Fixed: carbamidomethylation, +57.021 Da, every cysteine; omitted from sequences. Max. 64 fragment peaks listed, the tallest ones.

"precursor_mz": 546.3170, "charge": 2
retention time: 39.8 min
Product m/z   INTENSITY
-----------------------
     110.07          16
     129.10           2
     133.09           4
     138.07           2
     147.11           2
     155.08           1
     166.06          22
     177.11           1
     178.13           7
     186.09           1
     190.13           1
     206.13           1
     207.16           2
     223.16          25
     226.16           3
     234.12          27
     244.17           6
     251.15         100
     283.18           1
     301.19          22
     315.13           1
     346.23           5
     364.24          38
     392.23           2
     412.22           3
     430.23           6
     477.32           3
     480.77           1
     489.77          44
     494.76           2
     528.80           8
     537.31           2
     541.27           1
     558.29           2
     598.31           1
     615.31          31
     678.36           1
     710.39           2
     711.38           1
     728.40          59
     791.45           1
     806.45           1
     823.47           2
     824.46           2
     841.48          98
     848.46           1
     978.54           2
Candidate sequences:
* LHLLGQEGPK	0.99
Formula: C49H82N14O14 | Monoisotopic mass: 1090.6135 Da | Mass error: +5.4 ppm | Intensity explained: 84% | Taxon: Homo sapiens
Ions assigned: 147.11 (y1), 244.17 (y2), 301.19 (y3), 430.23 (y4), 558.29 (y5), 615.31 (y6), 728.40 (y7), 841.48 (y8), 978.54 (y9), 489.77 (y9^2), 251.15 (b2), 364.24 (b3), 477.32 (b4), 848.46 (b8), 129.10 (y1-18), 226.16 (y2-18), 283.18 (y3-18), 412.22 (y4-18), 710.39 (y7-18), 823.47 (y8-18), 480.77 (y9-18^2), 346.23 (b3-18), 223.16 (a2), 537.31 (parent-18^2), 155.08 (internal-GP), 186.09 (internal-GQ), 315.13 (internal-GQE), 110.07 (imm H)

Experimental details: The sample derives from Homo sapiens. Spectra were acquired by HCD fragmentation.